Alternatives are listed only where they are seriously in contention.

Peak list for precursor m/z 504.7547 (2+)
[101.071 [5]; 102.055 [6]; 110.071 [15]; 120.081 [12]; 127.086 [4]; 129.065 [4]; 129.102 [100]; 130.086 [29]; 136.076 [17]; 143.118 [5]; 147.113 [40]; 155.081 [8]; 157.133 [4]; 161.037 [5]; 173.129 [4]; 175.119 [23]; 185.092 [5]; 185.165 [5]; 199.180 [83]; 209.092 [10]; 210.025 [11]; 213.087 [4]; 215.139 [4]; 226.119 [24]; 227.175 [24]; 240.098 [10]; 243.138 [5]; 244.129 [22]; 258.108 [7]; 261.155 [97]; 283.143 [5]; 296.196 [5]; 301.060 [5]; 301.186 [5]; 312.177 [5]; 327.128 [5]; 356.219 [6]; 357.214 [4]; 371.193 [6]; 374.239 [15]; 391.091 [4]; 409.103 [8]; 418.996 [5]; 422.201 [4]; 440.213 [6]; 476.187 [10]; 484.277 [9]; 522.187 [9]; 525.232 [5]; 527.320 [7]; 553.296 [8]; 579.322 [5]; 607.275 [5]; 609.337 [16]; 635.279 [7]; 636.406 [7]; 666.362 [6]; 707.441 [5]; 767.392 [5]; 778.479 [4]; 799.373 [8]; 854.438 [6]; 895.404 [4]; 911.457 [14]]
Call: IIEQC(triox)LNK (prob. 90%)
Mods: trioxidation on C5
Molecular formula: C41H73N11O16S
Intensity explained: 61%
Bond coverage: 6 of 7
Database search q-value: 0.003
From protein: NADH dehydrogenase [ubiquinone] iron-sulfur protein 2, mitochondrial (Ndufs2, Q91WD5)
Protein positions: 343-350
Taxon: Mus musculus
Order not shown by the fragments: none
Annotation:
101.071 → imm(Q)
102.055 → imm(E)
129.102 → y1-H2O
130.086 → y1-NH3
147.113 → y1
199.180 → a2
227.175 → b2
240.098 → internal-EQ-H2O
244.129 → y2-NH3
258.108 → internal-EQ
261.155 → y2
356.219 → b3
357.214 → y3-NH3
371.193 → internal-IEQ
374.239 → y3
391.091 → internal-EQC(triox)-H2O
409.103 → internal-EQC(triox)
484.277 → b4
522.187 → internal-IEQC(triox)
525.232 → y4
607.275 → a5
635.279 → b5

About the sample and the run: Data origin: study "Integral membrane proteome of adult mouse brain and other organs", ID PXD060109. Derived from Mus musculus. Sample details: genotype: wild type; material: spleen; extract: integral membrane fraction (carbonate-extracted); time: adult. Proteins were subjected to digestion with trypsin.